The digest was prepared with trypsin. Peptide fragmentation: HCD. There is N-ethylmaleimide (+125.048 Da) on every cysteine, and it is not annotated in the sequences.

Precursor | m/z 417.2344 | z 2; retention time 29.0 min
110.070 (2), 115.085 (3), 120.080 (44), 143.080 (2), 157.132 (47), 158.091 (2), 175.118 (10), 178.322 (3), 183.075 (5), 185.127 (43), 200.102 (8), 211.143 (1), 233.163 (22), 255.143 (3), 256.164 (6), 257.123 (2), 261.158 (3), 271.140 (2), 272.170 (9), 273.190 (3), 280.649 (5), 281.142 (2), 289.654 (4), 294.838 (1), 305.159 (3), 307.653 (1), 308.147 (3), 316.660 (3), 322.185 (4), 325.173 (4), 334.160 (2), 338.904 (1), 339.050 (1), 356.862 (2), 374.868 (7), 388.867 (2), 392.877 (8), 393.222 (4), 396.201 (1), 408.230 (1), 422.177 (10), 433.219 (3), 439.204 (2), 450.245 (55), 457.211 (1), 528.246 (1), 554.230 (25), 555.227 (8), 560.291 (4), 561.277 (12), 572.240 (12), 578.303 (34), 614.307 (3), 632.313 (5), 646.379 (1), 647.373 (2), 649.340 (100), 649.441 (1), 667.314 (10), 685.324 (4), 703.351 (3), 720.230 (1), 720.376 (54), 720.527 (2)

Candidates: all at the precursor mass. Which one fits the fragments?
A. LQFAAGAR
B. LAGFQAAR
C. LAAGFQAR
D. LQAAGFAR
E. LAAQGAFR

Answer: E, LAAQGAFR.

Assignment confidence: 0.99
Explained peaks:
mz,ion
175.118,y1
322.185,y2
393.222,y3
450.245,y4
578.303,y5
289.654,y5++
649.340,y6
325.173,y6++
720.376,y7
185.127,b2
256.164,b3
158.091,y1-NH3
305.159,y2-NH3
433.219,y4-NH3
561.277,y5-NH3
281.142,y5-NH3++
632.313,y6-NH3
316.660,y6-NH3++
703.351,y7-NH3
157.132,a2
408.230,p-H2O++
115.085,internal AA-CO
143.080,internal AA
200.102,internal AQ
257.123,internal AQG
271.140,internal AAQ
120.080,imm(F)